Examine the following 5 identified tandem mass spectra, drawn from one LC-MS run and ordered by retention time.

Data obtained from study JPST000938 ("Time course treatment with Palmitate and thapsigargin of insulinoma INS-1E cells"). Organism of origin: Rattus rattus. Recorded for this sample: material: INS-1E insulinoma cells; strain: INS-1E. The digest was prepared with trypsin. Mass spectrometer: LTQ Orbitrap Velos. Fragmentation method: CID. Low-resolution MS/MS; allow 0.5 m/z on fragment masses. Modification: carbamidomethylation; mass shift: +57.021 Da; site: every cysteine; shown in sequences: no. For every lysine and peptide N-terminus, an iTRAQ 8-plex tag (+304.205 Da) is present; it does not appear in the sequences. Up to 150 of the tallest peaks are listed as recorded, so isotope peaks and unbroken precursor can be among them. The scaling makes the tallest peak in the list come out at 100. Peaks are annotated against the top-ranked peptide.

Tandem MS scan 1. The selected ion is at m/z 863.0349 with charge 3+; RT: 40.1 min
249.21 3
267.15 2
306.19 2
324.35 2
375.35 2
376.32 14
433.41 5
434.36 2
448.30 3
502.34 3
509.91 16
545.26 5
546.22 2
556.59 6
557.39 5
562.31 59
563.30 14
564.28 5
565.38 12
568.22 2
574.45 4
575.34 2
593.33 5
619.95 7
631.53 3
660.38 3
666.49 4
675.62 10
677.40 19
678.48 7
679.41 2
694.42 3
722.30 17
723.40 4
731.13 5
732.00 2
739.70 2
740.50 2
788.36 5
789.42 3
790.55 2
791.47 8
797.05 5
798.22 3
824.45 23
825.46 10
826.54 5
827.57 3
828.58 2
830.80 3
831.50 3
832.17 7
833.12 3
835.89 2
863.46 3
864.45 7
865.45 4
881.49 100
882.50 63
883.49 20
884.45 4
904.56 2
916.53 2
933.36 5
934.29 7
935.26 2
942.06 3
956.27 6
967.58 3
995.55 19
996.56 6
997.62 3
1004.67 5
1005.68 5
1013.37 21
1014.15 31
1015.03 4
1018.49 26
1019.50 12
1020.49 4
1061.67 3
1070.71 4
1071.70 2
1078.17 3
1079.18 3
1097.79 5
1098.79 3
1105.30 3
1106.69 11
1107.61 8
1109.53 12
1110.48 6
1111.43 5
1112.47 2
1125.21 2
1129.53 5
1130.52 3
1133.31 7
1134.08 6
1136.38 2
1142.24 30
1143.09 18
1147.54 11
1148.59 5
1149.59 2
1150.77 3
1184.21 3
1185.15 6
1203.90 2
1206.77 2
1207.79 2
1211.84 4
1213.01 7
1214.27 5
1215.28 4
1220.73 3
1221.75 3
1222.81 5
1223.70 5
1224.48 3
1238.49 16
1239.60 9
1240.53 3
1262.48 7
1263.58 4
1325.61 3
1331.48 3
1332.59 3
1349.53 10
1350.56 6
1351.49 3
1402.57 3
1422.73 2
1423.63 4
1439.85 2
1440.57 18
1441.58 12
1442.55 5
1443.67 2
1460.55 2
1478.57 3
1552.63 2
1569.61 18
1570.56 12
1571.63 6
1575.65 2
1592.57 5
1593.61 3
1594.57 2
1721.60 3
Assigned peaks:
376.32,b1
433.41,b2
434.36,b2 iso1
448.30,y3
509.91,y8^2
562.31,y4
563.30,y4 iso1
565.38,a3 or y9-H2O^2
593.33,b3
675.62,y11^2
677.40,y5
678.48,y5 iso1
722.30,b4
723.40,b4 iso1
824.45,y6
825.46,y6 iso1
881.49,y7
995.55,b6
996.56,b6 iso1
1013.37,b15^2
1018.49,y8
1019.50,y8 iso1
1106.69,y18^2
1109.53,b7
1110.48,b7 iso1
1147.54,y9
1148.59,y9 iso1
1238.49,b8
1239.60,b8 iso1
1262.48,y10
1263.58,y10 iso1
1325.61,b9
1349.53,y11
1350.56,y11 iso1
1440.57,b10
1441.58,b10 iso1
1478.57,y12
1569.61,b11
1570.56,b11 iso1
1592.57,y13
1593.61,y13 iso1
Proposed sequence: AGCECLNESDEHGFDNCLR
Conf.: 0.99
Mods: only the fixed ones | Error: -0.4 ppm | Bond coverage: 15 of 18 | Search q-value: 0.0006 | From protein: Thioredoxin-like protein 1 (Txnl1, Q920J4) | Measured neutral mass: 2586.083 Da

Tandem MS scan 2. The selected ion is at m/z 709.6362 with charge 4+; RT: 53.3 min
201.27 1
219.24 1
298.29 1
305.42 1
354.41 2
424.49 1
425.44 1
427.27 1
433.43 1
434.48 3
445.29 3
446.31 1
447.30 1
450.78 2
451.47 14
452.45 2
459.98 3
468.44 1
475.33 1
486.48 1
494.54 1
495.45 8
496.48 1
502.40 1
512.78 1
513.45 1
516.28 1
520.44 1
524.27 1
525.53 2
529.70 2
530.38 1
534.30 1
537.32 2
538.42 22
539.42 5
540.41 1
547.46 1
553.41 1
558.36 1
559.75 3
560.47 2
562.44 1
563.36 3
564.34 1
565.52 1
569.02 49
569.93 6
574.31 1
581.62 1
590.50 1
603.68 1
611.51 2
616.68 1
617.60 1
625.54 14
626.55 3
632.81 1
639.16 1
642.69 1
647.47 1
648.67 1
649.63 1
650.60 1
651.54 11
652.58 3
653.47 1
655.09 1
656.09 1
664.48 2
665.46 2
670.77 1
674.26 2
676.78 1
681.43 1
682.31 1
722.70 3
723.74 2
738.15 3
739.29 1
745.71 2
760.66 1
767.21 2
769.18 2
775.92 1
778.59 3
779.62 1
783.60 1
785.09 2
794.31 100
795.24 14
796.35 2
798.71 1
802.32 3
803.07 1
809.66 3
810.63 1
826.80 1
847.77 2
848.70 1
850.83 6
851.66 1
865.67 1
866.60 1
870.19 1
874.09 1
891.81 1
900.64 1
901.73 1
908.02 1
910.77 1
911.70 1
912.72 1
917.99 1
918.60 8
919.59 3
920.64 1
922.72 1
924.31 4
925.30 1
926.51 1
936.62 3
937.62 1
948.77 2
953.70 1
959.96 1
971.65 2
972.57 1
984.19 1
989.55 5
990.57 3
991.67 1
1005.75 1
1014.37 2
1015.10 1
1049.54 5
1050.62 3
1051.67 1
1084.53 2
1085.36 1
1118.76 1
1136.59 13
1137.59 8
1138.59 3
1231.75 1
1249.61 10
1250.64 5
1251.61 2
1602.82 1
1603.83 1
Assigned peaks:
451.47,y1
452.45,y1 iso1
538.42,y2
539.42,y2 iso1
563.36,b2
564.34,b2 iso1
569.02,y8^2 or b7^2
625.54,b8^2
651.54,y3
652.58,y3 iso1
722.70,y4
738.15,b11^2
785.09,y13-H2O^2
794.31,y13^2
809.66,y5
810.63,y5 iso1
918.60,b5
919.59,b5 iso1
924.31,y15^2
948.77,b15-H2O^2
971.65,b6-H2O
972.57,b6-H2O iso1
989.55,b6
990.57,b6 iso1
1014.37,b16^2
1136.59,b7
1137.59,b7 iso1
1249.61,b8
1250.64,b8 iso1
Proposed sequence: EEEPEAM(ox)LPGAQPTLISAISK
Conf.: 0.99
Mods: oxidation on M7 | Error: -1.4 ppm | Bond coverage: 11 of 20 | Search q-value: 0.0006 | From protein: Fatty acid synthase (Fasn, P12785) | Measured neutral mass: 2834.516 Da

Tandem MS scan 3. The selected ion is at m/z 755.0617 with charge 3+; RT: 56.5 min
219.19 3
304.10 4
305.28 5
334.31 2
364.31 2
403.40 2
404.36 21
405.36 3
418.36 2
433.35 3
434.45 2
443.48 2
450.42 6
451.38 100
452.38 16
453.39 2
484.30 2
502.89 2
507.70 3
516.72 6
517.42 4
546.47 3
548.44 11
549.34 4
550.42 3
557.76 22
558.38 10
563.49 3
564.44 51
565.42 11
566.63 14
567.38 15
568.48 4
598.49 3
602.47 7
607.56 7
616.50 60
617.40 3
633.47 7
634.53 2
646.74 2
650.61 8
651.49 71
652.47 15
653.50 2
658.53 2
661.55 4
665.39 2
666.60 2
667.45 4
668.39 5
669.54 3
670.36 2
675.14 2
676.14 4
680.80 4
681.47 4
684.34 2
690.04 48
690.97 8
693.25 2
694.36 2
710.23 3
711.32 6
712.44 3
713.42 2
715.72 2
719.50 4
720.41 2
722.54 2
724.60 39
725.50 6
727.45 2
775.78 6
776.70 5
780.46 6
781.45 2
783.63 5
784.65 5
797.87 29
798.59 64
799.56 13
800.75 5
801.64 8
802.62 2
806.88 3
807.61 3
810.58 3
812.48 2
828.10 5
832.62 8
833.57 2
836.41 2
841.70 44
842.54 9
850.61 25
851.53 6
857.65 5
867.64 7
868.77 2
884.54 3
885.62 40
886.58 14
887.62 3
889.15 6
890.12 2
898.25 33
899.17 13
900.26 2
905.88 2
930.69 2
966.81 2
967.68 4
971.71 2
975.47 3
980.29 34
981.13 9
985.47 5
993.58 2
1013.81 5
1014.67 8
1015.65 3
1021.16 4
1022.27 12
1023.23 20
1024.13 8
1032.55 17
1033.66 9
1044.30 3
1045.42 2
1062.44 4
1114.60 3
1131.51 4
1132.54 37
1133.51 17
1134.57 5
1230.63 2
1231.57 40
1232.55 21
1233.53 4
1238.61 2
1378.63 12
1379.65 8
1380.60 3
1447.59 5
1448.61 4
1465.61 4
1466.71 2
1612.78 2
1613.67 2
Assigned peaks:
404.36,b1
405.36,b1 iso1
433.35,y1-H2O
451.38,y1
452.38,y1 iso1
546.47,y2-H2O
564.44,y2
565.42,y2 iso1
566.63,y7^2 or b7^2
567.38,b2
568.48,b2 iso1
616.50,b8^2
633.47,y3-H2O
651.49,y3
652.47,y3 iso1
668.39,b3
690.04,b9^2
724.60,b10-H2O^2
797.87,b11-H2O^2
798.59,y4
799.56,y4 iso1
806.88,b11^2
841.70,b12-H2O^2
850.61,b12^2
885.62,y5
886.58,y5 iso1
898.25,b13-H2O^2
930.69,y13^2
985.47,b6
1014.67,y6-H2O
1032.55,y6
1033.66,y6 iso1
1132.54,b7
1133.51,b7 iso1
1231.57,b8
1232.55,b8 iso1
1378.63,b9
1379.65,b9 iso1
1612.78,b11
1613.67,b11 iso1
Proposed sequence: VYTDDSM(ox)VFSFSLK
Conf.: 0.99
Mods: oxidation on M7 | Error: -3.1 ppm | Bond coverage: 11 of 13 | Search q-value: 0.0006 | Measured neutral mass: 2262.163 Da

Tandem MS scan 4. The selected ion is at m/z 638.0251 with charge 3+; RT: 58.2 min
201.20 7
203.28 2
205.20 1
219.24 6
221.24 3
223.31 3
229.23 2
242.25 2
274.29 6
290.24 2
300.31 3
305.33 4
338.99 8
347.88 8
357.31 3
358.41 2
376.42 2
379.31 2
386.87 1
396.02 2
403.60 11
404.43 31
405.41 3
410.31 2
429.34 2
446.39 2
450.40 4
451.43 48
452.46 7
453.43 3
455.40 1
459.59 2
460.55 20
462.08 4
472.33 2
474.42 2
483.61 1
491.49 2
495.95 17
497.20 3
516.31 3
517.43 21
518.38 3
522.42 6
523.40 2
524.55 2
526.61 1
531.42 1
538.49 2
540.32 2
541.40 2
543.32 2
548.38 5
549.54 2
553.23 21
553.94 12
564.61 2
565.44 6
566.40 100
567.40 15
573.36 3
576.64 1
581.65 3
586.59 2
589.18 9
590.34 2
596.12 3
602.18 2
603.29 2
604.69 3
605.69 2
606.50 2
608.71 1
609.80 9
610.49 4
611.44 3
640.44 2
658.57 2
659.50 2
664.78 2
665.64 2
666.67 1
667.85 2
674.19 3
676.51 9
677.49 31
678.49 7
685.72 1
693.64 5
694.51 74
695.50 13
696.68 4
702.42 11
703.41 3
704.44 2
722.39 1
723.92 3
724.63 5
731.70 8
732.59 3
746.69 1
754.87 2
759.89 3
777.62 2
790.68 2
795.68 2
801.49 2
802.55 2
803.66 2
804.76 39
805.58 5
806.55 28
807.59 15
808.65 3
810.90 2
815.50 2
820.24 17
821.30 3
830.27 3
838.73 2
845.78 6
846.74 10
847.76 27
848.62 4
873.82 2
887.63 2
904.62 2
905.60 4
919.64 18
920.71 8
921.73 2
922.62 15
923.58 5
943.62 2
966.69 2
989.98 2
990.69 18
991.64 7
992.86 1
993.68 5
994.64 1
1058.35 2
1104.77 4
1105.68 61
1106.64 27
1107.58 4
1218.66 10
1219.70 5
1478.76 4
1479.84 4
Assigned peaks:
376.42,a1
404.43,b1 or y4^2
451.43,y1
452.46,y1 iso1
460.55,b5^2
495.95,b6^2
517.43,b2
518.38,b2 iso1
548.38,y2-H2O
549.54,y2-H2O iso1
566.40,y2
567.40,y2 iso1
676.51,y3-H2O
677.49,b3
678.49,b3 iso1
694.51,y3
695.50,y3 iso1
806.55,b4
807.59,y4
808.65,y4 iso1
919.64,b5
920.71,b5 iso1
922.62,y5
923.58,y5 iso1
990.69,b6
991.64,b6 iso1
993.68,y6
994.64,y6 iso1
1105.68,b7
1218.66,b8 or y8-NH3
Proposed sequence: VLCELADLQDK
Conf.: 0.99
Mods: only the fixed ones | Error: -3.2 ppm | Bond coverage: 9 of 10 | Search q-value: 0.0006 | Measured neutral mass: 1911.053 Da

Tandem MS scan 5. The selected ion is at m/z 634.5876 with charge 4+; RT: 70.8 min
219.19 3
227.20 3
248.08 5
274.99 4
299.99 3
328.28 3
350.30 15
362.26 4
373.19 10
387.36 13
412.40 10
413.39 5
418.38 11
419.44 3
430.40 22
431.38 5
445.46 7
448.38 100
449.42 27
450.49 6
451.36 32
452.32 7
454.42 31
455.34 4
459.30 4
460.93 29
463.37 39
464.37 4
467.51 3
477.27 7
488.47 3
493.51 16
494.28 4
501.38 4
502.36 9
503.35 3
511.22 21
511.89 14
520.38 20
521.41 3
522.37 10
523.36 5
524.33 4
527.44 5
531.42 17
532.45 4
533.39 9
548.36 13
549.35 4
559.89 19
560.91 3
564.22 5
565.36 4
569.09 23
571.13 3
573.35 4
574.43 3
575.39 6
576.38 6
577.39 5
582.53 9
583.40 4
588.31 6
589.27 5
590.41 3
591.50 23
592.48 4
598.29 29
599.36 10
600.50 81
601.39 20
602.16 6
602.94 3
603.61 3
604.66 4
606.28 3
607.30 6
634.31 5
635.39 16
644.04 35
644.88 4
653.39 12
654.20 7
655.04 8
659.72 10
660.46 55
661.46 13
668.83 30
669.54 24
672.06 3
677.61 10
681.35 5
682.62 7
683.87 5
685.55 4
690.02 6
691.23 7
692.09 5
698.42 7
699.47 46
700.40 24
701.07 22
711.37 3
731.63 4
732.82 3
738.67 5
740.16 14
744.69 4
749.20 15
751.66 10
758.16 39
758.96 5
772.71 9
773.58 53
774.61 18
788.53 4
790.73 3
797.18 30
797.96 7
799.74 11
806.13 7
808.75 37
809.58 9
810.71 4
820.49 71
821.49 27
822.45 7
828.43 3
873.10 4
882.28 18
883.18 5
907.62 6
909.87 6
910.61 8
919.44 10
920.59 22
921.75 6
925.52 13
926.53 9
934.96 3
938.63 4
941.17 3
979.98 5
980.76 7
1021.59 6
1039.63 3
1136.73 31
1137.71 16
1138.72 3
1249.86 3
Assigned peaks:
350.30,y3^2
418.38,b1
419.44,b1 iso1
451.36,y1
452.32,y1 iso1
463.37,y5^2
520.38,y6^2
531.42,b2
532.45,b2 iso1
598.29,y2
599.36,y2 iso1
600.50,y7^2
644.04,y8^2
660.46,b3
661.46,b3 iso1
668.83,b9^2
699.47,y3
740.16,b10-H2O^2
758.16,y10^2
773.58,b4
774.61,b4 iso1
797.18,b11-H2O^2
808.75,y11^2
828.43,y4
882.28,y12^2
920.59,b5
921.75,b5 iso1
925.52,y5
926.53,y5 iso1
1039.63,y6
1136.73,b7
1137.71,b7 iso1
1249.86,b8
Proposed sequence: LLELFTDLSCNPETM(ox)K
Conf.: 0.99
Mods: oxidation on M15 | Error: -0.3 ppm | Bond coverage: 15 of 15 | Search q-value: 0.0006 | From protein: BRO1 domain-containing protein BROX (Brox, Q4V8K5) | Measured neutral mass: 2534.321 Da